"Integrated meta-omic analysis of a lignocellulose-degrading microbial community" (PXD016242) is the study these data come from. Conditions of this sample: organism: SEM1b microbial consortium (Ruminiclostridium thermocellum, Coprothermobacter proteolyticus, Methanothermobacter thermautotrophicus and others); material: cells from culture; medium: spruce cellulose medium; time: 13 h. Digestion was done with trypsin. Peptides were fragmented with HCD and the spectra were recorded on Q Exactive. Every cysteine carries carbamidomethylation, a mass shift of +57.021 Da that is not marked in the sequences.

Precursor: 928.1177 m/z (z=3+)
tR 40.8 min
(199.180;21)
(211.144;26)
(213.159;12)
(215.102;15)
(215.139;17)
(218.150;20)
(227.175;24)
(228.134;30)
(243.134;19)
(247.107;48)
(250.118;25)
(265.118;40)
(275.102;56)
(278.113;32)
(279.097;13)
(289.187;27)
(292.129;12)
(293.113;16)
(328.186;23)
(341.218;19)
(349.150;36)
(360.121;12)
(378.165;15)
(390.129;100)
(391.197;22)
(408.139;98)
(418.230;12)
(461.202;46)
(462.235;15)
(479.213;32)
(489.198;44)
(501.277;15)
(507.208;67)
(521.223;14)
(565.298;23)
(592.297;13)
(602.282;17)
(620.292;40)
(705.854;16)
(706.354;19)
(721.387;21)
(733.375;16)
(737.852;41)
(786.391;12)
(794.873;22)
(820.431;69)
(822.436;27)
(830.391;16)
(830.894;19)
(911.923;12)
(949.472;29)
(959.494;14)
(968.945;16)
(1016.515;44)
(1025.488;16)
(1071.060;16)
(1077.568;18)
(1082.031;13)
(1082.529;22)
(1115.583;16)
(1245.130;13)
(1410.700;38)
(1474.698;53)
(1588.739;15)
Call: EYDVIILNYANPDM(ox)VGHTGVFEAAK
Confidence in the match: confident
Monoisotopic mass: 2781.3320 Da | Matched intensity: 79% | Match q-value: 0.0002 | Neutral mass: 2781.331 Da | Residues the ladder does not order: E1-Y2, P12-M14, G19-V20, A24-K25
Assigned peaks:
mz,ion
390.13,b3-H2O
408.14,b3
507.21,b4
275.10,b2-H2O
1474.70,y14
1016.52,y10
489.20,b4-H2O
737.85,y14 2+
265.12,a2
620.29,b5
1410.70,y14-CH4SO
349.15,internal-NYA
278.11,internal-NY
479.21,a4
228.13,internal-LN
822.44,y8
289.19,y3
250.12,internal-NY-CO
227.18,internal-II
565.30,y5
328.19,internal-DVI
391.20,internal-LNY
1082.53,y20 2+ M+1
794.87,y15 2+
721.39,y7
199.18,internal-II-CO
218.15,y2
830.89,y16 2+ M+1
341.22,internal-ILN
706.35,y14-CH4SO 2+ M+1
602.28,b5-H2O
705.85,y14-CH4SO 2+
733.38,b6
1025.49,y19 2+
968.95,y18 2+
1115.58,y11
830.39,y16 2+
293.11,b2
215.10,internal-DV
1588.74,y15
378.17,internal-YDV
462.24,internal-LNYA
959.49,y9
592.30,a5
1082.03,y20 2+
279.10,internal-YD
418.23,y4
213.16,internal-VI
360.12,internal-PDM(ox)
911.92,y17 2+